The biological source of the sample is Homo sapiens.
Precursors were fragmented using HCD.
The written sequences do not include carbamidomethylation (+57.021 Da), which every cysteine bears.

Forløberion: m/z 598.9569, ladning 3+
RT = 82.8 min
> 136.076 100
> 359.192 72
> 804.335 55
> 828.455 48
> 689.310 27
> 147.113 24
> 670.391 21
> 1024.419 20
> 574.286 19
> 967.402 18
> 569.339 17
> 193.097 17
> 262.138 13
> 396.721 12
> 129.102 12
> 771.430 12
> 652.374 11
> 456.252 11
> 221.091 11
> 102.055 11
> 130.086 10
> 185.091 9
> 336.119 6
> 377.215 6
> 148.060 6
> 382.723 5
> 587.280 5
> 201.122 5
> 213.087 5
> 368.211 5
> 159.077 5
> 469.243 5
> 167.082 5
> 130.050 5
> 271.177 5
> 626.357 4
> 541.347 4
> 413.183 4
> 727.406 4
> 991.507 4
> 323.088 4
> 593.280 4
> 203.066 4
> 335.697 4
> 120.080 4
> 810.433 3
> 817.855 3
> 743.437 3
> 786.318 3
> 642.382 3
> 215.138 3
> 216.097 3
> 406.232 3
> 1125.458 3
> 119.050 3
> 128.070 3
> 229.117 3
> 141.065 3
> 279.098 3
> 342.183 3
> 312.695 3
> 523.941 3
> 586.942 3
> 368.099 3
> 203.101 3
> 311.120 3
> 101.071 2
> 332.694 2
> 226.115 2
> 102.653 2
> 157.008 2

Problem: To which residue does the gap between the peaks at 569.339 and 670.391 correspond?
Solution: Spacing 101.052 -> threonine (T), residue mass 101.048.

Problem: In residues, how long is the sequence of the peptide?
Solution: Length: 16 residues.

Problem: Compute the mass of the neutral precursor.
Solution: Mass (neutral) 1793.849 Da, computed as (m/z − 1.00728) × 3.

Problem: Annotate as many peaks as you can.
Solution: 147.113 y1 +K | 262.138 y2 +D | 359.192 y3 +P | 574.286 y5 +SQ | 689.310 y6 +D | 804.335 y7 +D | 967.402 y8 +Y | 1024.419 y9 +G | 1125.458 y10 +T | 456.252 b4 | 569.339 b5 +L | 670.391 b6 +T | 335.697 b6^2 | 771.430 b7 +T | 828.455 b8 +G | 991.507 b9 +Y | 129.102 y1-18 | 130.086 y1-17 | 469.243 y4-18 | 786.318 y7-18 | 652.374 b6-18 | 377.215 b7-18^2 | 810.433 b8-18 | 541.347 a5 | 743.437 a7 | 593.280 precursor-17^3 | 141.065 internal-TG-18 | 159.077 internal-TG | 185.091 internal-PD-28 | 193.097 internal-GY-28 | 201.122 internal-DL-28 | 203.066 internal-DS | 203.101 internal-TT | 213.087 internal-PD | 215.138 internal-LT | 216.097 internal-SQ | 221.091 internal-GY | 229.117 internal-DL | 279.098 internal-YD | 336.119 internal-GYD | 101.071 immonium Q | 136.076 immonium Y

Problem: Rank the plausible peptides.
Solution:
1. AIRDLTTGYDDSQPDK: 0.99

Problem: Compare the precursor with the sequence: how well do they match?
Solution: Referenced to the computed m/z of 598.9550, the error is +3.2 ppm.

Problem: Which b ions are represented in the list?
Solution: b4, b5, b6, b7, b8 and b9.

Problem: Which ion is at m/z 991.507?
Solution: Assignment for m/z 991.507: b9, i.e. the first 9 residues (AIRDLTTGY), charge 1+.